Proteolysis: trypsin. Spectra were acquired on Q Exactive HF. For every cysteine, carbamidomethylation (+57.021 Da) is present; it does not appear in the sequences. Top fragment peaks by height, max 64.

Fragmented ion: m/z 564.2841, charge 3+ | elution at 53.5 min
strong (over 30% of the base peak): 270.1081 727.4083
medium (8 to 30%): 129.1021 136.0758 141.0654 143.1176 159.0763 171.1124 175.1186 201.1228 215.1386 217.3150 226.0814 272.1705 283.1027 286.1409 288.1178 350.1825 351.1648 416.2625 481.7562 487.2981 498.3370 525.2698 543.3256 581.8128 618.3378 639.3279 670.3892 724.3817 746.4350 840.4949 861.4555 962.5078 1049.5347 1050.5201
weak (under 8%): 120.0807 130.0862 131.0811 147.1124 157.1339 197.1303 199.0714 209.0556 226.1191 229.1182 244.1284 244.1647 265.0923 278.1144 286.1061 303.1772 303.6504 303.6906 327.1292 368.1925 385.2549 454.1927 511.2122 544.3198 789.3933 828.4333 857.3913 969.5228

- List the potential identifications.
  #1 ENGIDLSTDKMALQR - very strong

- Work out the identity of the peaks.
  175.1186 [y1+]; 226.0814 [b2-H2O+]; 283.1027 [b3-H2O+]; 286.1409 [int GID]; 303.1772 [y2+]; 416.2625 [y3+]; 481.7562 [y8++]; 487.2981 [y4+]; 511.2122 [b5-H2O+]; 525.2698 [y9++]; 581.8128 [y10++]; 618.3378 [y5+]; 639.3279 [y11++]; 724.3817 [y13++]; 746.4350 [y6+]; 861.4555 [y7+]; 962.5078 [y8+]; 1049.5347 [y9+]

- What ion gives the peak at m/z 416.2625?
  m/z 416.2625 is identified as y3+, representing the last 3 residues (LQR), charge 1+.

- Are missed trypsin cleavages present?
  After K10; 1 in total.

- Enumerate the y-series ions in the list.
  y1, y2, y3, y4, y5, y6, y7, y8, y9, y10, y11 and y13.

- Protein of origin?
  Chaperone protein DnaK (dnaK, O06942), residues 217 to 231.